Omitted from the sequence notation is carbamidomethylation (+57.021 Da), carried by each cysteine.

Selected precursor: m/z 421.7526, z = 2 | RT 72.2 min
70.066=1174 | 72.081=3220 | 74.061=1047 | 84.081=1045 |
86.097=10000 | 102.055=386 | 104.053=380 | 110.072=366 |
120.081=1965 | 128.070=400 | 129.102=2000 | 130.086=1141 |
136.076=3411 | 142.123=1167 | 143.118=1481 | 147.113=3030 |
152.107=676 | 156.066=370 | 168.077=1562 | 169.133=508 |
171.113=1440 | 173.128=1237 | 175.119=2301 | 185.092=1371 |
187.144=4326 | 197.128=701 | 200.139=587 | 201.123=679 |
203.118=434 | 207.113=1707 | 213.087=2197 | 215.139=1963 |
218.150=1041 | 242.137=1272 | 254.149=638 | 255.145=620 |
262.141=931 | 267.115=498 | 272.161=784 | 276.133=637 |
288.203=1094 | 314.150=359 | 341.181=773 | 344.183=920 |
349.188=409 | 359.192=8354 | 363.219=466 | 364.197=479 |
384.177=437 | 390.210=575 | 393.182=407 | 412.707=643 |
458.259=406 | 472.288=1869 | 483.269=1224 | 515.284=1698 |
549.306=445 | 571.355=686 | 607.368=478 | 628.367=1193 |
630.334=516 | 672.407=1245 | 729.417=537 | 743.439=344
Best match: LTIGVPDK 99%
PTMs: none; Theoretical neutral mass: 841.4909 Da; Matched intensity: 55%; Bond coverage: 7 of 7; Taxon: Caenorhabditis elegans; Measured neutral mass: 841.491 Da
Fragment assignments:
- 147.113: y1
- 262.141: y2
- 359.192: y3
- 458.259: y4
- 515.284: y5
- 628.367: y6
- 729.417: y7
- 215.139: b2
- 129.102: y1-H2O
- 130.086: y1-NH3
- 341.181: y3-H2O
- 197.128: b2-H2O
- 187.144: a2
- 185.092: internal PD-CO
- 213.087: internal PD
- 254.149: internal GVP
- 70.066: immonium P
- 72.081: immonium V
- 74.061: immonium T
- 84.081: immonium K-NH3
- 86.097: immonium L/I
Likely co-fragmented peptide: VATVSLPR (2+, m/z 421.76): b2 171.113, y1 175.119, b3 272.161, y4 472.288, y5 571.355, y6 672.407, y7 743.439

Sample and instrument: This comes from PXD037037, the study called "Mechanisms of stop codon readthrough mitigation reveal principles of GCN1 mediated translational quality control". Organisms in this study: Caenorhabditis elegans and Homo sapiens. Proteolysis: trypsin. Spectra from Q Exactive HF, fragmentation method HCD.